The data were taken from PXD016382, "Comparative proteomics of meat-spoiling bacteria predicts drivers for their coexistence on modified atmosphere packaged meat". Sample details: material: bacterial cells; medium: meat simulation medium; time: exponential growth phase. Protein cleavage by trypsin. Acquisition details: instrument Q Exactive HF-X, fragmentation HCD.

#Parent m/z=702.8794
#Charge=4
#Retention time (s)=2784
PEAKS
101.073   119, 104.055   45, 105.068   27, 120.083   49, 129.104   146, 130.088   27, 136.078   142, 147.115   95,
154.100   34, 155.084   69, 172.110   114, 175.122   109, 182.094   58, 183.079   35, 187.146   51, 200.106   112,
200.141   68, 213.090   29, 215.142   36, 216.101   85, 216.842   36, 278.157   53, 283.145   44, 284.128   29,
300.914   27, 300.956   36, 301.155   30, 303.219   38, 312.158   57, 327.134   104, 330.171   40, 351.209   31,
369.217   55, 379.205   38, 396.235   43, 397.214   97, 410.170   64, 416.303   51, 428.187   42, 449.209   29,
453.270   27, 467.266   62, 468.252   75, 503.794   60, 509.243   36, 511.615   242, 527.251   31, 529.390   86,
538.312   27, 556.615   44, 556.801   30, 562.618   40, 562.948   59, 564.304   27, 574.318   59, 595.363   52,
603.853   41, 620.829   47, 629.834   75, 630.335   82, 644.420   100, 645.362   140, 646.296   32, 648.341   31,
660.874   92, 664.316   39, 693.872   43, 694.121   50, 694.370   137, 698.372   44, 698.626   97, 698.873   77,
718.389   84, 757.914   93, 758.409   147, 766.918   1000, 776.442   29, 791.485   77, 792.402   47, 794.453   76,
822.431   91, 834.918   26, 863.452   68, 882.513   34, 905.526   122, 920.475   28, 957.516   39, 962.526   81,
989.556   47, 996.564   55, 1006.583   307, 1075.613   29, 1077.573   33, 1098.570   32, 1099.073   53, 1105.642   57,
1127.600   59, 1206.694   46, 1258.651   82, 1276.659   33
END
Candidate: QATIAKPTYSSQPN(+0.98)NTVTNFDILKR, 0.80; else QATIAKPTYSSQPNN(+0.98)TVTNFDILKR, 0.15
These differ only in where the modification sits.
Source protein: Cell cycle protein GpsB (gpsB, A0A2R8A0F2)
Location: 66-90
Taxon: Carnobacterium divergens
Matched peaks for the leading candidate:
a1: 101.073
immonium F: 120.083
immonium Y: 136.078
a2: 172.110
y1: 175.122
b2-H2O: 182.094
b2-NH3: 183.079
int. TI-CO: 187.146
b2: 200.106
y3-NH3++: 200.141
int. PN(+0.98): 213.090
int. TI: 215.142
int. SQ: 216.101
b3-H2O: 283.145
b3-NH3: 284.128
b3: 301.155
y2: 303.219
int. PN(+0.98)N: 327.134
y9+++: 369.217
b4-H2O: 396.235
b4-NH3: 397.214
y3: 416.303
int. PTYS: 449.209
y7++: 453.270
b5-H2O: 467.266
b5-NH3: 468.252
y8++: 503.794
y13+++: 511.615
int. PN(+0.98)NTV: 527.251
y4: 529.390
b6-H2O: 595.363
y10++: 603.853
b12-H2O++: 629.834
b12-NH3++: 630.335
y5: 644.420
y11++: 660.874
p-H2O++++: 698.372
p-NH3++++: 698.626
p-NH3++++ M+1: 698.873
y12++: 718.389
y13-H2O++: 757.914
y13-NH3++: 758.409
y13++: 766.918
y6: 791.485
b8-NH3: 794.453
y14-NH3++: 822.431
y7: 905.526
b9-NH3: 957.516
y8-NH3: 989.556
y8: 1006.583
y19++: 1098.570
y19++ M+1: 1099.073
y9: 1105.642
y10: 1206.694
b12-H2O: 1258.651
b12: 1276.659